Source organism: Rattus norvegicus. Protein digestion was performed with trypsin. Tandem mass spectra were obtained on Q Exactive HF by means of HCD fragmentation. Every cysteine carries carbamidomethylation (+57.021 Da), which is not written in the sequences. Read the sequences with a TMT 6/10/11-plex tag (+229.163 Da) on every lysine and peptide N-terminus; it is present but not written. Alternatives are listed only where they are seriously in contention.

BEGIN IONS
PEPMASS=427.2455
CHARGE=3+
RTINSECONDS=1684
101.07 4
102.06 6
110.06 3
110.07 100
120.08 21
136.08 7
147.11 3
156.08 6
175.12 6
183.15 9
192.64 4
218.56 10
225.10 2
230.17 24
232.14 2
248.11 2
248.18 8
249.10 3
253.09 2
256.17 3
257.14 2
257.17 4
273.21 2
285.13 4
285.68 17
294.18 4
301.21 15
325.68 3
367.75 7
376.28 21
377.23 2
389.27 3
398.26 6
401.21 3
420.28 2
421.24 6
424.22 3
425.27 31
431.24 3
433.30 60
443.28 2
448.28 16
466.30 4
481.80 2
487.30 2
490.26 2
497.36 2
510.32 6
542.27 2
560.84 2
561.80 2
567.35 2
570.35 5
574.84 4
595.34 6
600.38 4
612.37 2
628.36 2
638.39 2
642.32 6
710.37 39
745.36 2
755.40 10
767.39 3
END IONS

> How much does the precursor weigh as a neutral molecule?
By the relation M = (m/z − 1.00728) × 3, M is 1278.715 Da.

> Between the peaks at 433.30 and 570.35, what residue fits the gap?
The gap is 137.05, which matches histidine (H), residue mass 137.06.

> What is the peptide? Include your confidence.
1. AFFDHGK, 99%

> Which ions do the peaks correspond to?
110.07 → Imm-H
433.30 → y2
710.37 → b4
230.17 → whole tag
120.08 → Imm-F
376.28 → y1
285.68 → y3^2+
448.28 → b2
301.21 → b1
421.24 → p-H2O^3+
595.34 → b3
570.35 → y3
424.22 → b5^2+
253.09 → int. DH
567.35 → a3
225.10 → int. DH-CO
273.21 → a1
490.26 → y6^2+
420.28 → a2

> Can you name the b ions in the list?
b1, b2, b3, b4 and b5.

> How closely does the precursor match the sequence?
Against the calculated m/z of 427.2448, the error is +1.6 ppm.

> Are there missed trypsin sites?
None present.